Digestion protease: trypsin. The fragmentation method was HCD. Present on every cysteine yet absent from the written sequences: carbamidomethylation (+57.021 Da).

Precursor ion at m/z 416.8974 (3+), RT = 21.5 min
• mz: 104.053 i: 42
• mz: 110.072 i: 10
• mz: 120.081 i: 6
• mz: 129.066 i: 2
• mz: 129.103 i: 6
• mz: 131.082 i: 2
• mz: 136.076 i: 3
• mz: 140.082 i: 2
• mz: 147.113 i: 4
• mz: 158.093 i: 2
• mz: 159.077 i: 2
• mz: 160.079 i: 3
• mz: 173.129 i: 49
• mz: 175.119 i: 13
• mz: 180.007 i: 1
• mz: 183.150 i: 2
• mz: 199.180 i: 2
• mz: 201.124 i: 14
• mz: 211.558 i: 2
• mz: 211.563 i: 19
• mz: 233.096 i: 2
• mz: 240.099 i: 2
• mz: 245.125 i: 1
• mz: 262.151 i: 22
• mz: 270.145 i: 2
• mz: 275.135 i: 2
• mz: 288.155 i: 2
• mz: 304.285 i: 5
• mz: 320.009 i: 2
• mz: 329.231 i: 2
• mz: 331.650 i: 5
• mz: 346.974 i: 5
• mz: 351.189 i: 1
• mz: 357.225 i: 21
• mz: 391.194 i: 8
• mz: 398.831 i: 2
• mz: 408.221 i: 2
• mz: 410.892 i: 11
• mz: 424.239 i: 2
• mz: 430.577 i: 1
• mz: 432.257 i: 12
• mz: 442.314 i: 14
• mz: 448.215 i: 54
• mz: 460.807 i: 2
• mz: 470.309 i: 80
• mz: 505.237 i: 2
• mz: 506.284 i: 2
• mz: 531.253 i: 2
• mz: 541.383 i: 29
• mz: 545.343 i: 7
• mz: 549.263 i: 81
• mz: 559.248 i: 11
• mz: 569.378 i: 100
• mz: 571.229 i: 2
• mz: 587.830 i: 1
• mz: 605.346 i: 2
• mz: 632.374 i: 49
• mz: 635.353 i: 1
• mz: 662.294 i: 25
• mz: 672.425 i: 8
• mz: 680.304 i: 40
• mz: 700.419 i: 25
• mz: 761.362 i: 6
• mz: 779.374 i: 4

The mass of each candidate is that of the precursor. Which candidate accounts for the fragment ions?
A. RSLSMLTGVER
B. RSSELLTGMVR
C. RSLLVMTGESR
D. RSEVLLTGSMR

C. b and y ions matched: 3 for A, 1 for B, 12 for C and 1 for D.

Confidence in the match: firm, 99%
Matched peaks:
569.38,b5
549.26,y5
470.31,b4
448.22,y4
173.13,internal SL-CO
104.05,imm(M)
680.30,y6
541.38,a5
700.42,b6
662.29,y6-H2O
262.15,y2
357.23,b3
442.31,a4
201.12,internal SL
175.12,y1
410.89,p-H2O(3+)
672.43,a6
391.19,y3
761.36,y7-H2O
331.65,y6-H2O(2+)
779.37,y7
158.09,y1-NH3
275.14,y5(2+)
233.10,internal MT
531.25,y5-H2O
159.08,internal TG
329.23,a3
131.08,internal TG-CO
245.13,y2-NH3